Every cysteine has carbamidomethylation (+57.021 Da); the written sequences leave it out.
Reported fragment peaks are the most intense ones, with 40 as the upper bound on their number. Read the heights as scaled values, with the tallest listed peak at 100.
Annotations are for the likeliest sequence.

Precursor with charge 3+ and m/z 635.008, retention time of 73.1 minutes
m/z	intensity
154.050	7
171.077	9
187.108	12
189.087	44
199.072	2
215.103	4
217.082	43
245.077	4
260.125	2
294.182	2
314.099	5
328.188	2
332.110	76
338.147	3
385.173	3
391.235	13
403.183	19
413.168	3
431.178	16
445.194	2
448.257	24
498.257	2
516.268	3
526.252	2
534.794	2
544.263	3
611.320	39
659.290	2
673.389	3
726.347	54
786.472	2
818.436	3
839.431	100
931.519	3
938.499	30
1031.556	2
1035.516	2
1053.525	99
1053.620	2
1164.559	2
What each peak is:
673.389,y6
1031.556,y10
786.472,y7
328.188,y6-H2O++
Matches: {"VKTDPSIMGGMIVQIGEK": "toss-up, 60%", "another sequence or form": "toss-up, 40%"}
Precursor neutral mass: 1902.002 Da
Looks chimeric with: SEDVLDYGPFK [z=2] - b2 217.082, y2 294.182, b3 332.110, y3 391.235, b4 431.178, y4 448.257, b5 544.263, y5 611.320, b6 659.290, y6 726.347, y7 839.431, y8 938.499, y9 1053.525

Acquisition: Taxon: Cricetulus griseus. The sample: strain: CHO-K1GS (non-antibody producing); material: cell pellet; medium: CD FortiCHO with 4 mM L-glutamine; treatment: cycloheximide before harvest; dose: 100 µg/ml for 5 min; time: 96 h (exponential phase). The digest was prepared with trypsin. How were the spectra acquired? On Orbitrap Eclipse, using HCD.